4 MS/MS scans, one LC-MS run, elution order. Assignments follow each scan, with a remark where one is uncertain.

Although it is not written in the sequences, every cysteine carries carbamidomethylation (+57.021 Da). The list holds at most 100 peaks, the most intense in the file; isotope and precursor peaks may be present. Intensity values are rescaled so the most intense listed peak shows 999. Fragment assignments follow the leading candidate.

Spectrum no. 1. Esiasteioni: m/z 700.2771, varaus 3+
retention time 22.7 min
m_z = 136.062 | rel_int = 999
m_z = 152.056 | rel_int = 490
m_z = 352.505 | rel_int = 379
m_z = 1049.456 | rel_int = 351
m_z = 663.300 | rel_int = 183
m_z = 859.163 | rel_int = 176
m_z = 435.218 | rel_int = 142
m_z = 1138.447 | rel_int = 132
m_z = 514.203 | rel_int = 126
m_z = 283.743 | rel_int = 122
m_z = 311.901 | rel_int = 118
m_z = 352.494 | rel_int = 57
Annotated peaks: 435.218 [y4], 663.300 [y6], 1049.456 [y11]
Hits: {"KM(ox)SGGS(ph)TMSSGGGNTNNSNSK": "very weak", "KM(ox)S(ph)GGSTMSSGGGNTNNSNSK": "very weak", "KM(ox)SGGST(ph)MSSGGGNTNNSNSK": "very weak", "KM(ox)SGGSTMS(ph)SGGGNTNNSNSK": "very weak"}
The site of the modification is ambiguous.
Precursor neutral mass: 2097.809 Da

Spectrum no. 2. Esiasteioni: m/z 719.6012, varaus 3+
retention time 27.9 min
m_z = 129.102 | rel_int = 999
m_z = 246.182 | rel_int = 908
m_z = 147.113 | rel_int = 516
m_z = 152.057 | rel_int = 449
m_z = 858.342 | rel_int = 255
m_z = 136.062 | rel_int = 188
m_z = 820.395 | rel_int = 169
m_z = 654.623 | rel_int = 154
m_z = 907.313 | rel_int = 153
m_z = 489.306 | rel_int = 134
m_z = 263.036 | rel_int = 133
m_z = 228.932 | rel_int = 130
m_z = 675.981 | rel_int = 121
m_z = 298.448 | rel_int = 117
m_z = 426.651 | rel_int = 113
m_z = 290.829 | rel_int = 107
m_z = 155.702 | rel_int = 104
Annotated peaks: 147.113 [y1], 246.182 [y2], 489.306 [y4], 820.395 [y7], 129.102 [y1-H2O], 907.313 [b16-H3PO4++]
Hits: {"SGKNS(ph)QEDS(ph)EDSEDKDVK": "very weak", "S(ph)GKNSQEDS(ph)EDSEDKDVK": "very weak", "S(ph)GKNS(ph)QEDSEDSEDKDVK": "very weak"}
The site of the modification is ambiguous.
Precursor neutral mass: 2155.782 Da

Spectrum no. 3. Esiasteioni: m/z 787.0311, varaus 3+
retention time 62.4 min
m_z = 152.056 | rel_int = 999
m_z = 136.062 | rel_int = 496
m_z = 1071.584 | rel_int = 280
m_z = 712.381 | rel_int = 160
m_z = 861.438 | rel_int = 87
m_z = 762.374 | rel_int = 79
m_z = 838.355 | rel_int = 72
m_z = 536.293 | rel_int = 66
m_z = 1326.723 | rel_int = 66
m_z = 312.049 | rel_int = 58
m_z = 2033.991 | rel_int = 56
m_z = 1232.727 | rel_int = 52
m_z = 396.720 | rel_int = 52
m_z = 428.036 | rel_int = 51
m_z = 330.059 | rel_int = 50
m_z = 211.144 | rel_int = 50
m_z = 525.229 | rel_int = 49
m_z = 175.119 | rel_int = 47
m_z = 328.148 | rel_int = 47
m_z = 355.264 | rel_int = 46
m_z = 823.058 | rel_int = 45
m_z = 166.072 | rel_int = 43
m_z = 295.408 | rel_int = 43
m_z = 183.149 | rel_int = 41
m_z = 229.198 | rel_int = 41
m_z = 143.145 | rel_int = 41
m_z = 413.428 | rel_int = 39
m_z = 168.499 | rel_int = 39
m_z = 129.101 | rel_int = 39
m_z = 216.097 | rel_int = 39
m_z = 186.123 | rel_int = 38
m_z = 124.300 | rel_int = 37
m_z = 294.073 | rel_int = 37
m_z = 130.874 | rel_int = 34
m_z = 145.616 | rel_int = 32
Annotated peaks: 175.119 [y1], 762.374 [y6], 861.438 [y7], 1071.584 [y9], 536.293 [y9++], 1326.723 [y12], 712.381 [y13++], 328.148 [b3], 525.229 [b5-H2O], 838.355 [b8-H3PO4]
Hits: {"TPESQPDT(ph)PPGTPLVSQDEKR": "weak", "TPES(ph)QPDTPPGTPLVSQDEKR": "very weak", "T(ph)PESQPDTPPGTPLVSQDEKR": "very weak"}
The site of the modification is ambiguous.
Precursor neutral mass: 2358.071 Da

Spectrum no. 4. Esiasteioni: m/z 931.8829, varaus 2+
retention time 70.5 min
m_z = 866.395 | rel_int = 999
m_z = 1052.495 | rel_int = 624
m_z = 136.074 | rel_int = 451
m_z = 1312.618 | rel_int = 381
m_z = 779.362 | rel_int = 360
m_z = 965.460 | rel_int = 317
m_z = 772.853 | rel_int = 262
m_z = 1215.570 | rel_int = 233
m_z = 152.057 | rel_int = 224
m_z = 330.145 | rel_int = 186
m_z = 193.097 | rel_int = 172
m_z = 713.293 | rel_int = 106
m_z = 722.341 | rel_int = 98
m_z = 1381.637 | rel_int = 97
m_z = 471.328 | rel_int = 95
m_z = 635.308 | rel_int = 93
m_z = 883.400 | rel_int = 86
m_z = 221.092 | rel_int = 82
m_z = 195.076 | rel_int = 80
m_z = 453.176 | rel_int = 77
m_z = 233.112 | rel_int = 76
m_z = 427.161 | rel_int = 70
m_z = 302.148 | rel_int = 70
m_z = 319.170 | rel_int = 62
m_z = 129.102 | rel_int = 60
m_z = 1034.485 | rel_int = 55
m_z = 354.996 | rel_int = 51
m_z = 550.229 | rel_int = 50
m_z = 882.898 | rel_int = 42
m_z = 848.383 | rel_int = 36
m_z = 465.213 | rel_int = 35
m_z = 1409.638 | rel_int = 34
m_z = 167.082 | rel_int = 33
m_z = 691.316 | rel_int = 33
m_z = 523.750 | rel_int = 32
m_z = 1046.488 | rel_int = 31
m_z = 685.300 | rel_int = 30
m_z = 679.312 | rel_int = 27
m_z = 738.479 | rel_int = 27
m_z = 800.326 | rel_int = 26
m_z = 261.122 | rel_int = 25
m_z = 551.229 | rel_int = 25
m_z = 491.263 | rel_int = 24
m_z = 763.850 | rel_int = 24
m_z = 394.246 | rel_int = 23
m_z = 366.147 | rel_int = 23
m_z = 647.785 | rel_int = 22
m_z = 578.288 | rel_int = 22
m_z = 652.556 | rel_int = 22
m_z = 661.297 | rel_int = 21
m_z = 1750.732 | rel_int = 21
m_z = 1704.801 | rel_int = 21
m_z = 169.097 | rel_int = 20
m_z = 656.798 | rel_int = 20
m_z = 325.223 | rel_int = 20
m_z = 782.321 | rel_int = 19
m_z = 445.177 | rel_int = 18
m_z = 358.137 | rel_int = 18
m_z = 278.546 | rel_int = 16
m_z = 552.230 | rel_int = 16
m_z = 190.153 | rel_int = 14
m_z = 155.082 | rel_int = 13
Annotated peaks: 319.170 [y3], 491.263 [y5], 578.288 [y6], 635.308 [y7], 722.341 [y8], 779.362 [y9], 866.395 [y10], 965.460 [y11], 1052.495 [y12], 1215.570 [y13], 1312.618 [y14], 656.798 [y14++], 221.092 [b2], 302.148 [y3-NH3], 848.383 [y10-H2O], 1034.485 [y12-H2O], 1381.637 [y15-H3PO4], 691.316 [y15-H3PO4++], 772.853 [y16-H3PO4++], 366.147 [b3-H2O], 453.176 [b4-H3PO4], 550.229 [b5-H3PO4], 713.293 [b6-H3PO4], 800.326 [b7-H3PO4], 193.097 [a2], 882.898 [precursor-H3PO4++], 261.122 [int. PY], 136.074 [immonium Y], 551.229 [b5-H3PO4 iso1], 552.230 [b5-H3PO4 iso2], 883.400 [precursor-H3PO4++ iso1]
Hits: {"GYYS(ph)PYSVSGSGSTAGSR": "very strong"}
Precursor neutral mass: 1861.751 Da
Residues whose order the peaks leave open: G1-Y2, Y3-S4, T14-A15, G16-R18

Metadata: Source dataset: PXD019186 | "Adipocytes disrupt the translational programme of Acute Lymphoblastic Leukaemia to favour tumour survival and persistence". This sample is of Homo sapiens origin. Experimental condition: strain: Nalm-6; material: leukaemia cells isolated from co-culture; health: acute lymphoblastic leukaemia; medium: RPMI 1640 with 10% FBS; extract: phosphopeptides (TiO2 enrichment). Digest: trypsin. Which instrument? Q Exactive.